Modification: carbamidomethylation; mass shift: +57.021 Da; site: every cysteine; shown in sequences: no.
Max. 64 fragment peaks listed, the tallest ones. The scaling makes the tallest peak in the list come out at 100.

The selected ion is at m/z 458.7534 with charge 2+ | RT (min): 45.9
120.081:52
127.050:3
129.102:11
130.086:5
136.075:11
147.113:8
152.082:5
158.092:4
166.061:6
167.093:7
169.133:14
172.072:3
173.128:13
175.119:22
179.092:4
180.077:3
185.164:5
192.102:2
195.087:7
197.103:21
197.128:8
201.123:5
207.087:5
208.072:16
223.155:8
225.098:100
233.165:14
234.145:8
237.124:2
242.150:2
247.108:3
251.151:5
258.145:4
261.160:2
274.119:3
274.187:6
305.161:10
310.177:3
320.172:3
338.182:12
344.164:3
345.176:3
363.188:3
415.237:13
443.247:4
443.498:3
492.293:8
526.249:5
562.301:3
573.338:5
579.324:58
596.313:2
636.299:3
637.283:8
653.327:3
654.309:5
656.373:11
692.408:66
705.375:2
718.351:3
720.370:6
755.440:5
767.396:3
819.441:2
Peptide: SHISGIFR (prob. 0.99)
Modifications: none; Theoretical neutral mass: 915.4926 Da; Share of listed intensity explained: 66%; Backbone bonds with an ion: 5 of 7; Protein's organism: Homo sapiens; Order not fixed by the main ion series: G5-F7
Peak identities: b2 225.098; y6 692.408; y5 579.324; imm F 120.081; y1 175.119; a2 197.103; int IF-CO 233.165; y7++ 415.237; int IS-CO 173.128; b3 338.182; y2-NH3 305.161; y4 492.293; int HI-CO 223.155; int IS 201.123; b2-H2O 207.087; int HI 251.151; int ISG 258.145; y1-NH3 158.092; b3-H2O 320.172; y5-NH3 562.301; int IF 261.160

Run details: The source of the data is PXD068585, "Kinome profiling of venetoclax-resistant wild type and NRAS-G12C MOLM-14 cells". The sample was obtained from Homo sapiens. Experimental condition: strain: MOLM-14; material: cells; genotype: NRAS G12C; extract: multiplexed kinase inhibitor bead enrichment. Proteolysis was carried out with trypsin. Recorded with HCD fragmentation (instrument: Q Exactive HF).